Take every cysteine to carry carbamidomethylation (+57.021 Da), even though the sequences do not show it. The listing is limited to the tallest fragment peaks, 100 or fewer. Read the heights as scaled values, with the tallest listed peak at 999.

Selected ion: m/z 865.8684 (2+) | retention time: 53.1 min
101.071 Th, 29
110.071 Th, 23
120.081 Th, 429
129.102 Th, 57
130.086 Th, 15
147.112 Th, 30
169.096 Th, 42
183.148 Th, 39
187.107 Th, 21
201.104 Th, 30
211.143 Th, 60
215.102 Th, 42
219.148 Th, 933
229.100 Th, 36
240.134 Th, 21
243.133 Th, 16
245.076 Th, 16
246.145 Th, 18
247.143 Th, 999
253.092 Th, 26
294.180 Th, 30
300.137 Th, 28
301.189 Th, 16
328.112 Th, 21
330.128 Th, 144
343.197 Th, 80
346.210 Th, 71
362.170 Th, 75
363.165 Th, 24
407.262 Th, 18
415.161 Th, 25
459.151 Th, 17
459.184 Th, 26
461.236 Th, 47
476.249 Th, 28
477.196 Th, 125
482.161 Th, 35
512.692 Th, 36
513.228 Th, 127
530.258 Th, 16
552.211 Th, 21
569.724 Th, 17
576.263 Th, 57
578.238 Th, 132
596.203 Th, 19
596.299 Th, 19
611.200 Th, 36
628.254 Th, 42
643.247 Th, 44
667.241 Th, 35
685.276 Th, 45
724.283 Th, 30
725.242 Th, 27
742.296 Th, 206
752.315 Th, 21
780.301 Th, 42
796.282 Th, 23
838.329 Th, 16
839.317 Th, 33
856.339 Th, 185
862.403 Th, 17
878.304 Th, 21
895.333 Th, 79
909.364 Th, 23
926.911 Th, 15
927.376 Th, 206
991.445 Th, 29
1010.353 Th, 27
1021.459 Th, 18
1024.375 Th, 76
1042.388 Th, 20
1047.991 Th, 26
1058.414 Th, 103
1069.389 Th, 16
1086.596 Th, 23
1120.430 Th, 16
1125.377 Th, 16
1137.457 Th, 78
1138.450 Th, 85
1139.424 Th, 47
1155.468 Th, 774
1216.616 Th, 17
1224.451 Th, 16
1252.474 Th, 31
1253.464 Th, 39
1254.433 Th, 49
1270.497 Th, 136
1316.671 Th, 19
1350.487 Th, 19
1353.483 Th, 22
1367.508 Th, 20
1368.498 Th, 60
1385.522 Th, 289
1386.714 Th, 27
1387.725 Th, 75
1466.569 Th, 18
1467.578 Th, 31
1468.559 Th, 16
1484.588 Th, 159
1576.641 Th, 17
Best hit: VFVDDPMANGGDHDEL - 0.99
PTMs: none; Theoretical neutral mass: 1729.7254 Da; Mass error: -1.8 ppm; Explained intensity: 79%; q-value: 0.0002; Protein match: Reticulocalbin-2-like (LOC116288785, A0A6P8HFX3); Residues: 355-370; Measured neutral mass: 1729.722 Da; Order taken from the database: V1-F2, H13-L16
Fragment ions:
110.071 → imm H
120.081 → imm F
187.107 → internal VD-CO
201.104 → internal PM-CO
215.102 → internal VD
219.148 → a2
229.100 → internal PM
243.133 → y2-H2O
245.076 → internal DE
247.143 → b2
253.092 → internal DH
300.137 → internal PMA
328.112 → internal DDP
330.128 → internal VDD
346.210 → b3
362.170 → internal FVD
415.161 → internal DPMA
459.151 → internal DDPM
461.236 → b4
477.196 → internal FVDD
513.228 → y4
569.724 → y11-NH3²⁺
576.263 → b5
578.238 → y11²⁺
628.254 → y5
685.276 → y6
724.283 → y7-H2O
742.296 → y7
838.329 → y8-H2O
839.317 → y8-NH3
856.339 → y8
909.364 → y9-H2O
927.376 → y9
1058.414 → y10
1137.457 → y11-H2O
1138.450 → y11-NH3
1155.468 → y11
1252.474 → y12-H2O
1253.464 → y12-NH3
1270.497 → y12
1367.508 → y13-H2O
1368.498 → y13-NH3
1385.522 → y13
1466.569 → y14-H2O
1467.578 → y14-H2O+i
1484.588 → y14

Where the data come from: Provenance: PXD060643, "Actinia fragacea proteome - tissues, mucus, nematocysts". Organism(s): Actinia fragacea. Recorded for this sample: extract: SDT buffer protein extract, trypsin digest. Cleavage enzyme: trypsin. Spectra from Q Exactive HF.